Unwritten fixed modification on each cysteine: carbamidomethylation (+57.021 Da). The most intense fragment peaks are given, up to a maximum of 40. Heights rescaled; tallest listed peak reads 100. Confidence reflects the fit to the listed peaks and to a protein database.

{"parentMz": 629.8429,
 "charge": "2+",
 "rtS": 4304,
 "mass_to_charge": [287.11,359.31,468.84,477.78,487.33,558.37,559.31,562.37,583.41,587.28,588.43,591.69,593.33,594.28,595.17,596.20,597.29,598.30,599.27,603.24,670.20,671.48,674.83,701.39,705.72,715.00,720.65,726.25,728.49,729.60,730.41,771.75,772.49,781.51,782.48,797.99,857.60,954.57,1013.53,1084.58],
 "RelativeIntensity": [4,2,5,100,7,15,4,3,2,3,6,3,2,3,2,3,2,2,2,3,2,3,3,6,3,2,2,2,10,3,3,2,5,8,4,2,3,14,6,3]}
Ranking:
- [Formyl]-LYPEGLAQLAR [0.90]
Formula: C57H91N15O17
Calculated monoisotopic mass: 1257.6717 Da
Precursor error: -0.4 ppm
Share of listed intensity explained: 72%
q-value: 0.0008
Observed mass: 1257.671 Da
Stretches of unproven order: L1-Y2
Explained peaks:
- 287.11: b2-H2O
- 359.31: y3
- 477.78: y9 2+
- 487.33: y4
- 558.37: y5
- 588.43: b5
- 671.48: y6
- 701.39: b6
- 728.49: y7
- 729.60: y7 isotope
- 772.49: b7
- 857.60: y8
- 954.57: y9
- 1013.53: b9
- 1084.58: b10

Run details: The study covers Mus musculus and Rattus norvegicus. The peptides result from digestion with trypsin. Fragmentation method: CID. Fragment tolerance: 0.5 m/z.